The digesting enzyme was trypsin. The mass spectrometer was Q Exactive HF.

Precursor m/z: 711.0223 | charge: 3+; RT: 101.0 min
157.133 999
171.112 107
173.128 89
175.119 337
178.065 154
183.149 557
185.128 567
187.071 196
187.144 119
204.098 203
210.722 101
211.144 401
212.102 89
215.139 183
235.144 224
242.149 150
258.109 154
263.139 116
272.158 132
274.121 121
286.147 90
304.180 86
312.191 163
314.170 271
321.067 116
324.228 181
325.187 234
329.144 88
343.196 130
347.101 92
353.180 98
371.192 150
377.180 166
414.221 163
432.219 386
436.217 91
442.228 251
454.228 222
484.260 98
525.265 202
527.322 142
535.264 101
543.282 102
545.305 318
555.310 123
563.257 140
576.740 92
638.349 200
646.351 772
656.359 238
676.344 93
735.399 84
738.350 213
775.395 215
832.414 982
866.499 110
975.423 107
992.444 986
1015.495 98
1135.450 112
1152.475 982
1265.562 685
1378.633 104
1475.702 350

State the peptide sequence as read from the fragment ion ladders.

The precursor sits at m/z 711.0223 with charge 3+, so the neutral mass is 2130.045 Da.

y series, read from the C-terminus, beginning at water plus a proton (19.018):
y1 175.119: +156.101 = R
y3 432.219: +257.100 = possibly A + W, or C(+57.02) + P, or E + Q
y4 545.305: +113.086 = L/I
y5 646.351: +101.046 = T
y6 775.395: +129.044 = E
y7 832.414: +57.019 = G
y8 992.444: +160.030 = C(+57.02)
y9 1152.475: +160.031 = C(+57.02)
y10 1265.562: +113.087 = L/I
y11 1378.633: +113.071 = L/I
y12 1475.702: +97.069 = P
Interval from the last y ion to the full peptide (MH+): 655.35 = a gap (residues unknown)

b ladder as read from the N-terminus, with a proton (1.007) as the base:
b2 185.128: +184.121 = possibly A + L/I
b3 314.170: +129.042 = E
b? 442.228: +128.058 = possibly Q, or A + G
b? 555.310: +113.082 = L/I
b? 656.359: +101.049 = T
b? 866.499: +210.140 = possibly L/I + P

Sequence with mass gaps: (184.121 Da)E(128.058 Da)LTPLLC[Carbamidomethyl]C[Carbamidomethyl]GETL(257.100 Da)R. Read L as L or I.

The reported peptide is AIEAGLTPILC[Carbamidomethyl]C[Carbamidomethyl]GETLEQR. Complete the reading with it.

184.121 Da is AI, whose residues add up to 184.121.
128.058 Da is AG, whose residues add up to 128.059.
257.100 Da is EQ, whose residues add up to 257.101.
Calculated mass 2130.045 Da; observed 2130.045 Da.

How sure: 0.99
Annotation: 157.133 is a(2), 171.112 is int. GL, 175.119 is y(1), 183.149 is int. PI-CO, 185.128 is b(2), 187.071 is int. GE, 187.144 is int. LT-CO, 211.144 is int. PI, 215.139 is int. LT, 242.149 is int. AGL, 258.109 is int. EQ, 272.158 is int. GLT, 274.121 is int. LC[Carbamidomethyl], 286.147 is y(2)-NH3, 312.191 is int. LTP, 314.170 is b(3), 321.067 is int. C[Carbamidomethyl]C[Carbamidomethyl], 324.228 is int. PIL, 343.196 is int. AGLT, 347.101 is int. C[Carbamidomethyl]GE, 353.180 is int. LEQ-H2O, 371.192 is int. LEQ, 432.219 is y(3), 442.228 is b(5), 484.260 is int. PILC[Carbamidomethyl], 527.322 is a(6), 545.305 is y(4), 555.310 is b(6), 576.740 is y(9)(2+), 638.349 is b(7)-H2O, 646.351 is y(5), 656.359 is b(7), 735.399 is b(8)-H2O, 738.350 is y(12)(2+), 775.395 is y(6), 832.414 is y(7), 866.499 is b(9), 975.423 is y(8)-NH3, 992.444 is y(8), 1135.450 is y(9)-NH3, 1152.475 is y(9), 1265.562 is y(10), 1378.633 is y(11), 1475.702 is y(12)